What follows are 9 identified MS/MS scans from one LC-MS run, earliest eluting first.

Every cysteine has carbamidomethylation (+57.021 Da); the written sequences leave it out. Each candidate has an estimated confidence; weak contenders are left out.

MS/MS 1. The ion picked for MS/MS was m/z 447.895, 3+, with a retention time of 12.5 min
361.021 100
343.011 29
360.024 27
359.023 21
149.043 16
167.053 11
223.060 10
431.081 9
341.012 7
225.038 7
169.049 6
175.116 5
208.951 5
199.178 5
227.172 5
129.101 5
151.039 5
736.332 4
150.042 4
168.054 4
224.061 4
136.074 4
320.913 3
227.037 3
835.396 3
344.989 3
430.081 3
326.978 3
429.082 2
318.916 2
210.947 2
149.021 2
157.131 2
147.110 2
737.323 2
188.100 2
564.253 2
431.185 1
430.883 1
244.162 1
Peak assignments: a2 = 157.131 | y1 = 175.116 | y5 = 564.253 | y7 = 736.332 | y8 = 835.396
ID: LANAHVTATCGAR
Confidence in the match: 90%
Modifications: only the fixed ones
Calculated monoisotopic mass: 1340.6619 Da
Explained intensity: 5%

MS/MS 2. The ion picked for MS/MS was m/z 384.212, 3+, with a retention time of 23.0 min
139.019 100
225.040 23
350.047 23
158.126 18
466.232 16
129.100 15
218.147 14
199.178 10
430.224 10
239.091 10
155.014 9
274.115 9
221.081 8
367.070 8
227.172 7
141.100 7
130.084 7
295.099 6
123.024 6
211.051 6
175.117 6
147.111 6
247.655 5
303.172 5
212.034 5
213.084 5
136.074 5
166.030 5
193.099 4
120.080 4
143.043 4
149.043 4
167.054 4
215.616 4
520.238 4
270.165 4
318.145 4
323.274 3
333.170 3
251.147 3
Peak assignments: y1-H2O = 129.100 | y1-NH3 = 130.084 | y1 = 147.111 | y4²⁺ = 215.616 | y2 = 218.147 | y3 = 333.170 | y4 = 430.224
ID: TLHGLQAPDAK
Confidence in the match: 90%
Modifications: none
Calculated monoisotopic mass: 1149.6142 Da
Explained intensity: 14%
Source protein: ATPase 11, plasma membrane-type (AHA11, Q9LV11)
Residues: 889-899

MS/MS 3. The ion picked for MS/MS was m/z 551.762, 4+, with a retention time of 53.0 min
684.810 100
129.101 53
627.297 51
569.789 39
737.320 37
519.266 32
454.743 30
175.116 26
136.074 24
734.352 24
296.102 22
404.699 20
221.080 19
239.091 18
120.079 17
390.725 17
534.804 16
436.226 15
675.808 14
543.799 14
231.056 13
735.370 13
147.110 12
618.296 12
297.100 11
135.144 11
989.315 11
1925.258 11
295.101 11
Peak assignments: Y immonium = 136.074 | y1 = 175.116 | internal DD = 231.056 | a2 = 296.102 | y7²⁺ = 454.743 | y8²⁺ = 519.266 | y9²⁺ = 569.789 | y10-H2O²⁺ = 618.296 | y10²⁺ = 627.297 | y11-H2O²⁺ = 675.808 | y11²⁺ = 684.810 | y12²⁺ = 734.352 | b6 = 737.320
ID: CYKLDGVDDTEEYLATRR
Confidence in the match: 90%
Modifications: only the fixed ones
Calculated monoisotopic mass: 2203.0215 Da
Explained intensity: 61%

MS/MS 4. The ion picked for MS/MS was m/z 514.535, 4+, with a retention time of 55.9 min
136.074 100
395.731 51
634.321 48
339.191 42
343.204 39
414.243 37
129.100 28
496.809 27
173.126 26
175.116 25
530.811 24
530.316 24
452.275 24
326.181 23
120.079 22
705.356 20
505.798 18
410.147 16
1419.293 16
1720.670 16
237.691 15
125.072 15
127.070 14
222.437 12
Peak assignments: Y immonium = 136.074 | y1 = 175.116 | y3-NH3 = 326.181 | b6²⁺ = 339.191 | y3 = 343.204 | b7²⁺ = 395.731 | y4 = 414.243 | b8²⁺ = 452.275 | b10²⁺ = 530.316 | y6 = 634.321 | y7 = 705.356
ID: RLNHGVLLVGYGAAGYAPAR
Confidence in the match: 90%
Modifications: none
Calculated monoisotopic mass: 2054.1174 Da
Explained intensity: 64%

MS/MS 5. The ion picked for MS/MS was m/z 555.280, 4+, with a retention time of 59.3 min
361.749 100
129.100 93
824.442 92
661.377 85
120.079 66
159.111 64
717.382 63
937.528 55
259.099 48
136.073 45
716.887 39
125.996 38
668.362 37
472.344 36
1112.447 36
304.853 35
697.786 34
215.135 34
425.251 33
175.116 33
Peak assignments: Y immonium = 136.073 | y1 = 175.116 | b3 = 259.099 | y3 = 425.251 | y5 = 661.377 | y12²⁺ = 668.362 | y13²⁺ = 716.887 | y6 = 824.442 | y7 = 937.528
ID: GSNLPDDSPGNGGLIYHVIHR
Confidence in the match: 90%
Modifications: none
Calculated monoisotopic mass: 2217.0927 Da
Explained intensity: 44%

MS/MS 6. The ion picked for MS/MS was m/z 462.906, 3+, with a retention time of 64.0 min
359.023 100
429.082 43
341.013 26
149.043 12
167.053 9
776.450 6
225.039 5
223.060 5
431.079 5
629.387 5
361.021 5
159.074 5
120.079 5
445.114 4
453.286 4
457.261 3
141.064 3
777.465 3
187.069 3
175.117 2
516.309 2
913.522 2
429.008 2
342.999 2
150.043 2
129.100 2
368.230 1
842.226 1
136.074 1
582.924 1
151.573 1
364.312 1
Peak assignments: F immonium = 120.079 | a2 = 159.074 | y1 = 175.117 | b2 = 187.069 | y7²⁺ = 457.261 | y4 = 516.309 | y5 = 629.387 | y6 = 776.450 | y7 = 913.522
ID: ADDATHFLEVIR
Confidence in the match: 90%
Modifications: none
Calculated monoisotopic mass: 1385.6939 Da
Explained intensity: 12%
Source protein: Clathrin heavy chain 2 (CHC2, Q0WLB5)
Residues: 1145-1156

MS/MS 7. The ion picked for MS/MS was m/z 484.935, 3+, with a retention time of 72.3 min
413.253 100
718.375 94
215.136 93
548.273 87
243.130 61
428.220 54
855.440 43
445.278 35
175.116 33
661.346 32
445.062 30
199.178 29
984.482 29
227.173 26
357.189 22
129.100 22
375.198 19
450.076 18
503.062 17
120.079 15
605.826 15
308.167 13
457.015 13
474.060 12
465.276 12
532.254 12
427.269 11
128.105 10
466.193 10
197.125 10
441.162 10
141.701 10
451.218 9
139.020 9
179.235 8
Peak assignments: F immonium = 120.079 | y1 = 175.116 | internal LL-CO = 199.178 | a2 = 215.136 | internal LL = 227.173 | b2 = 243.130 | internal HGL = 308.167 | y7²⁺ = 428.220 | y3 = 451.218 | y4 = 548.273 | y10²⁺ = 605.826 | y11-H2O²⁺ = 661.346 | y6 = 718.375 | y7 = 855.440 | y8 = 984.482
ID: LELLEHGLPFER
Confidence in the match: 99%
Modifications: none
Calculated monoisotopic mass: 1451.7773 Da
Explained intensity: 62%

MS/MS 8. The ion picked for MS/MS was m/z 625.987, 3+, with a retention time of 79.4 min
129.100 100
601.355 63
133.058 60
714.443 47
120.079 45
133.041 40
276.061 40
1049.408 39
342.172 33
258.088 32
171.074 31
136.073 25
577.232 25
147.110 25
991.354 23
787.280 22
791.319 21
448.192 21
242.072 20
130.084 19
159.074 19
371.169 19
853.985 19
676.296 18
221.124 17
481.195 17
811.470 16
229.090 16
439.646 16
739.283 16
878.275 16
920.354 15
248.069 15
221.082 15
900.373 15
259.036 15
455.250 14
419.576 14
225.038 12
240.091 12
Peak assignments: F immonium = 120.079 | y1-H2O = 129.100 | y1-NH3 = 130.084 | Y immonium = 136.073 | y1 = 147.110 | internal INN = 342.172 | b3 = 448.192 | internal HEVD = 481.195 | b4 = 577.232 | y5 = 601.355 | b5 = 676.296 | y6 = 714.443 | b6 = 791.319 | b8 = 1049.408
ID: YFHEVDEELINNLIK
Confidence in the match: 90%
Modifications: none
Calculated monoisotopic mass: 1874.9414 Da
Explained intensity: 48%

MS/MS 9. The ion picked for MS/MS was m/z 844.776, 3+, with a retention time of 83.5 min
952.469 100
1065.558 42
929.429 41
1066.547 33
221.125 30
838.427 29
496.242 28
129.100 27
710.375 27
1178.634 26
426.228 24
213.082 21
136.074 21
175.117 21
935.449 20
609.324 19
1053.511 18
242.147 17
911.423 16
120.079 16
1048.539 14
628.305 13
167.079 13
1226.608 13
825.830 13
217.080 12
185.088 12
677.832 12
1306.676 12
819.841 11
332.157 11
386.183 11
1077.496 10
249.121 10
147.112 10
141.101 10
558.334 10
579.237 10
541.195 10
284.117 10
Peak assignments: Y immonium = 136.074 | internal PS-H2O = 167.079 | y1 = 175.117 | internal PS = 185.088 | b2-H2O = 213.082 | internal LQ = 242.147 | b3-H2O = 284.117 | internal PCK = 386.183 | internal PSLQ = 426.228 | y4 = 496.242 | b5-H2O = 541.195 | y5 = 609.324 | internal PCKEI = 628.305 | b12²⁺ = 677.832 | y6 = 710.375 | y7 = 838.427 | b8-H2O = 911.423 | b8 = 929.429 | y8-NH3 = 935.449 | y8 = 952.469 | y9-NH3 = 1048.539 | y9 = 1065.558 | y10 = 1178.634 | b11 = 1226.608 | y11 = 1306.676
ID: ETAPCKEIPSLQLINQTLSYAR
Confidence in the match: 90%
Modifications: only the fixed ones
Calculated monoisotopic mass: 2531.3054 Da
Explained intensity: 71%

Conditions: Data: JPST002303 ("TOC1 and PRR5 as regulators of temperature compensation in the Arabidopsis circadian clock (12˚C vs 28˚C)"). Species sampled: Arabidopsis thaliana. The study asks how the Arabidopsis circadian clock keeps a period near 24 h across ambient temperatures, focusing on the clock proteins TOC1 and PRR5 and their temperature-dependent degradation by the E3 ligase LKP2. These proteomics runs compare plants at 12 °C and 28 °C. The proteins underwent trypsin digestion. Instrument: Orbitrap Exploris 480, HCD.